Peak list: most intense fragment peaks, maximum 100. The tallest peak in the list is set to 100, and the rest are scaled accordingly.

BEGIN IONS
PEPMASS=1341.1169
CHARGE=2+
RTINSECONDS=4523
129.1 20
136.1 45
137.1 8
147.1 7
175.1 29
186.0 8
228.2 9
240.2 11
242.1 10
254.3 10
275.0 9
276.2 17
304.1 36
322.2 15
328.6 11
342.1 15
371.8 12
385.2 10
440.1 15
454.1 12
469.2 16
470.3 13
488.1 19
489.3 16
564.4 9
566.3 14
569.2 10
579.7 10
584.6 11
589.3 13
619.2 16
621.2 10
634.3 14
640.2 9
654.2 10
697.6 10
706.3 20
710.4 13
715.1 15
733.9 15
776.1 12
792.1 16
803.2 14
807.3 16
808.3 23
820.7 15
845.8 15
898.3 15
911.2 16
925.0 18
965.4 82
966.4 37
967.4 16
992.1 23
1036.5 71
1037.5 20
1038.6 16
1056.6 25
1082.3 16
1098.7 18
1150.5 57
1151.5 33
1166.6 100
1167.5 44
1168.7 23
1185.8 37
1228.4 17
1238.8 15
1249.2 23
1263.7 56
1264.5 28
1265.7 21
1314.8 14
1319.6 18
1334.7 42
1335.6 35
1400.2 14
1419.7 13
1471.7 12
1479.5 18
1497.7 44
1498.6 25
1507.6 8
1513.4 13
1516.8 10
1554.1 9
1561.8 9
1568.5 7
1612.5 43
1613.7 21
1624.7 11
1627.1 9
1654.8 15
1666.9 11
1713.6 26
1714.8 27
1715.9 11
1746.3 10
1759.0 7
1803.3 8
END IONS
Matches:
1. GTYFQGNSITDYALNAGTTSMNAQR (99%)
Error: +0.2 ppm; Intensity explained: 47%; Bond coverage: 13 of 24; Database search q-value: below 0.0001; Source protein: Midasin (XELAEV_18027277mg, A0A974HJW6); Residues: 1760-1784; Order taken from the database: G1-Y3, Q5-G6, N7-I9, T10-D11, G17-T19, M21-Q24
Interpreted peaks: 136.1: Imm-Y, 175.1: y1, 304.1: b3-H2O, 322.2: b3, 469.2: b4, 619.2: y5, 654.2: b6, 706.3: y6, 807.3: y7 or y15++, 965.4: y9, 966.4: y9 M+1, 1036.5: y10, 1037.5: y10 M+1, 1150.5: y11, 1151.5: y11 M+1, 1166.6: b11-H2O, 1167.5: b11-H2O M+1, 1263.7: y12, 1264.5: y12 M+1, 1319.6: a12, 1334.7: y13, 1335.6: y13 M+1, 1497.7: y14, 1498.6: y14 M+1, 1713.6: y16, 1714.8: y16 M+1

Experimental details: The specimen is from Xenopus laevis. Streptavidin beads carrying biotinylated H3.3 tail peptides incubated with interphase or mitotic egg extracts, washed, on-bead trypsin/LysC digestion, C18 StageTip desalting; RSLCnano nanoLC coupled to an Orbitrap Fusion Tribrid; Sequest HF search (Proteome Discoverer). Sample conditions: material: egg extract; extract: biotinylated H3.3 N-terminal tail peptide pull-down, streptavidin beads. Cleavage enzyme: trypsin. Fragmentation was done with HCD. The fragment scans are low resolution (about ±0.5 m/z).